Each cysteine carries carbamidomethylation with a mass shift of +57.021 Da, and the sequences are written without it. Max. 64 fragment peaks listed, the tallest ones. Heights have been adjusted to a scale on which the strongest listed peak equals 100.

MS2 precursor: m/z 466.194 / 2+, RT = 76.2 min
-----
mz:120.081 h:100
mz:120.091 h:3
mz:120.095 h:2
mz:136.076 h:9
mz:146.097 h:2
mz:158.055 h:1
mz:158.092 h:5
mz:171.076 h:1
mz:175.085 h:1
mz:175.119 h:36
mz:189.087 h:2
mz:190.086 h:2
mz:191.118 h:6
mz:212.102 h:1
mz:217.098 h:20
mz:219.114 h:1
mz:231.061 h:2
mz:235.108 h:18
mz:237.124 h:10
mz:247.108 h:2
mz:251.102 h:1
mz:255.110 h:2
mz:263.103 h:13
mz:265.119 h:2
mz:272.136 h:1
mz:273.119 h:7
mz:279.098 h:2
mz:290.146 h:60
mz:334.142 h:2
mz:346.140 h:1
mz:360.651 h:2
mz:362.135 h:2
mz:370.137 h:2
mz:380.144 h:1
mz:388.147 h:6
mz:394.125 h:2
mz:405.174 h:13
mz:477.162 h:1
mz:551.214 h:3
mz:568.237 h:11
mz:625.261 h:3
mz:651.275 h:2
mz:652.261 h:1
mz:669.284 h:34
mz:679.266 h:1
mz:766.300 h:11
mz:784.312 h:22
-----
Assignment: FDTYDDR
P(correct): 99%
Modified residues: none
Chemical formula: C40H54N10O16
Theoretical neutral mass: 930.3719 Da
Stretches of unproven order: none
Identified fragments: 120.081 (imm F); 290.146 (y2); 175.119 (y1); 669.284 (y5); 784.312 (y6); 235.108 (a2); 405.174 (y3); 263.103 (b2); 568.237 (y4); 766.300 (y6-18); 237.124 (TY-28 internal); 136.076 (imm Y); 273.119 (y2-17); 388.147 (y3-17); 158.092 (y1-17); 551.214 (y4-17); 279.098 (YD internal); 247.108 (TY-18 internal); 265.119 (TY internal); 651.275 (y5-18); 231.061 (DD internal); 394.125 (YDD internal); 362.135 (DTY-18 internal); 652.261 (y5-17); 346.140 (b3-18); 380.144 (DTY internal); 272.136 (y2-18); 251.102 (YD-28 internal)

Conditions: Material from Mus musculus was analysed. The sample: strain: C57BL/6; material: primary cortical neurons (embryonic, 7 days in vitro); medium: neurobasal medium with B27; extract: N-terminal peptide enrichment (TAILS); fraction: fraction 1. Enzyme: trypsin. Acquired on LTQ Orbitrap with HCD.